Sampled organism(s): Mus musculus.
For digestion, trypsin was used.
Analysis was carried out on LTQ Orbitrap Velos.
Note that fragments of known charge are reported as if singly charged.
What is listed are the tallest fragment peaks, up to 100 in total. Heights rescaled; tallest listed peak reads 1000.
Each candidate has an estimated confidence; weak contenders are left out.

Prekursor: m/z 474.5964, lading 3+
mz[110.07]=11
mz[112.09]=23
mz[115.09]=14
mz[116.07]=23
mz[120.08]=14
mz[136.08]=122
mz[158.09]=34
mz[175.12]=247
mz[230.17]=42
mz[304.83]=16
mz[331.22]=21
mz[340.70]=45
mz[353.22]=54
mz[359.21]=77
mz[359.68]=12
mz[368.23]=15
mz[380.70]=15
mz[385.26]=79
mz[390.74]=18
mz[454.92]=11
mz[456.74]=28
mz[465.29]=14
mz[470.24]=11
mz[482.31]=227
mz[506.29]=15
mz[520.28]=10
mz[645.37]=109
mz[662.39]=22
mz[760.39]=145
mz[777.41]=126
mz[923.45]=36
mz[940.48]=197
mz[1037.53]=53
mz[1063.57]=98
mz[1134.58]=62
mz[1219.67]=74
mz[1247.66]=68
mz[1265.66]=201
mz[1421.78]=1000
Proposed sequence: (+229.16)-EFRDYPPLR
Chance of being right: 0.99
PTMs: a TMT 6/10/11-plex tag on the N-terminus | Formula: C63[13C]4H101N16[15N]O17 | Precursor error: +0.5 ppm | Explained intensity: 82% | Bond coverage: 8 of 8 | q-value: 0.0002 | Protein's organism: Mus musculus | Order not shown by the fragments: none
Peaks accounted for:
112.09 → immonium R-NH3
120.08 → immonium F
136.08 → immonium Y
158.09 → y1-NH3
175.12 → y1
230.17 → whole tag
331.22 → a1
359.21 → b1
368.23 → y3-NH3
380.70 → y6 2+
385.26 → y3
465.29 → y4-NH3
482.31 → y4
506.29 → b2
645.37 → y5
662.39 → b3
777.41 → b4
923.45 → b5-NH3
940.48 → b5
1037.53 → b6
1063.57 → y8
1134.58 → b7
1219.67 → a8
1247.66 → b8
1421.78 → parent